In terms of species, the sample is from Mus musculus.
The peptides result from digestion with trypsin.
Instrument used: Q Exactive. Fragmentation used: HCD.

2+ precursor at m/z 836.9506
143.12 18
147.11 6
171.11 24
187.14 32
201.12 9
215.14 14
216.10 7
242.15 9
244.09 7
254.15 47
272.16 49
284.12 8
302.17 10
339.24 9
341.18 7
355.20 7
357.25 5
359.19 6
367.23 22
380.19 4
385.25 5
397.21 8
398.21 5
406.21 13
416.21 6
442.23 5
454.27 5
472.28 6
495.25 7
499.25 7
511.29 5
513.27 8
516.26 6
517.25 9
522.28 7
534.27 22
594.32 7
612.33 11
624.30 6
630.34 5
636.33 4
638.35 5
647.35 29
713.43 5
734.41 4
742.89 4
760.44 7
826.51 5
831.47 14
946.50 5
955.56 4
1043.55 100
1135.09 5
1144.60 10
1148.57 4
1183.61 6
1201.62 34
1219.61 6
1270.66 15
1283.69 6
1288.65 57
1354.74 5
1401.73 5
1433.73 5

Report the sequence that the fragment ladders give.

The precursor's neutral mass is 1671.887 Da, given m/z 836.9506 and charge 2+.

y ladder, read from the C-terminal end, beginning with water plus a proton (19.018):
y1 147.11: +128.09 = K
y3 406.21: +259.10 = possibly C(+57.02) + V, or M + Q (order not shown)
y4 534.27: +128.06 = Q
y5 647.35: +113.08 = L/I
y6 760.44: +113.09 = L/I
y7 831.47: +71.03 = A
y8 946.50: +115.03 = D
y9 1043.55: +97.05 = P
y10 1144.60: +101.05 = T
y11 1201.62: +57.02 = G
y12 1288.65: +87.03 = S
The whole peptide (MH+) lies 384.24 above the last y ion, matching a gap of unknown composition

Beginning at a proton (1.007), read the b ions from the N-terminus:
b2 171.11: +170.10 = possibly A + V, or G + L/I (order not shown)
b3 272.16: +101.05 = T
b4 385.25: +113.09 = L/I
b5 472.28: +87.03 = S
b7 630.34: +158.06 = possibly A + S, or G + T (order not shown)

What the steps support is <gap 170.10>TLSGTPDALLQ<gap 259.10>K; they leave the rest open. Mass does not tell L from I, so L stands for either.

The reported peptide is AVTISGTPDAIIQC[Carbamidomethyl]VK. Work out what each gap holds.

The gap of 170.10 is AV, calculated 170.106.
The gap of 259.10 is C[Carbamidomethyl]V, calculated 259.099.
Its calculated mass is 1671.887 Da, and the precursor gives 1671.887.

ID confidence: 0.99
Marked peaks: 143.12 a2 | 147.11 y1 | 171.11 b2 | 187.14 int. TI-CO | 201.12 int. VT | 215.14 int. TI | 242.15 int. IQ | 254.15 b3-H2O | 272.16 b3 | 284.12 int. PDA | 302.17 int. TIS | 357.25 a4 | 359.19 int. TISG | 367.23 b4-H2O | 385.25 b4 | 397.21 int. PDAI | 406.21 y3 | 454.27 b5-H2O | 472.28 b5 | 511.29 b6-H2O | 516.26 y4-H2O | 522.28 y9^2+ | 534.27 y4 | 612.33 b7-H2O | 630.34 b7 | 638.35 int. PDAIIQ | 647.35 y5 | 742.89 y14-H2O^2+ | 760.44 y6 | 831.47 y7 | 946.50 y8 | 1043.55 y9 | 1144.60 y10 | 1183.61 y11-H2O | 1201.62 y11 | 1288.65 y12